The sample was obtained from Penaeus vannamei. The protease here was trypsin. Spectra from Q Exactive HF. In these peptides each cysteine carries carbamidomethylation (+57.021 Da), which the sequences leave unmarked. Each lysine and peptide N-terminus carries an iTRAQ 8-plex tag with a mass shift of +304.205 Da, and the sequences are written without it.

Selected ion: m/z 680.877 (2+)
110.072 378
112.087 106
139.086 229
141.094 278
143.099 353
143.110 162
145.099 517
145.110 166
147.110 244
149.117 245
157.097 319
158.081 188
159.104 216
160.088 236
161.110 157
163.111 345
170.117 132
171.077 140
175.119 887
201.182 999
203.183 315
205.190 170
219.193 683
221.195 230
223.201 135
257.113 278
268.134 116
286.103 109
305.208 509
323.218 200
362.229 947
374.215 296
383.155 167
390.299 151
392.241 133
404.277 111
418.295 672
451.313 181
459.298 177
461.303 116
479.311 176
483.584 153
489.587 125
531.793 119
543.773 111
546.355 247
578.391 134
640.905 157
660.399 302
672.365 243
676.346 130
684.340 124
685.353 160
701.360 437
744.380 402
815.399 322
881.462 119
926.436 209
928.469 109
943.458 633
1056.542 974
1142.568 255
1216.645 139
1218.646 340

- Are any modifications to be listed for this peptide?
  No, there is none to report.

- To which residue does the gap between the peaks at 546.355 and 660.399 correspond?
  Between the peaks lies a gap of 114.044, matching asparagine (N), for which the residue mass is 114.043.

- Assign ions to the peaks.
  - 175.12: y1 +R
- 374.22: y3 +AQ
- 701.36: y6 +PTE
- 815.40: y7 +N
- 943.46: y8 +Q
- 418.30: b1 +I
- 546.36: b2 +Q
- 660.40: b3 +N
- 926.44: y8-NH3
- 390.30: a1
- 672.37: precursor-NH3++
- 112.09: immonium R-NH3

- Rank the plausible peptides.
  IQNPTEAQR
Reliability: 98%

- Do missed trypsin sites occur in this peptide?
  It has none.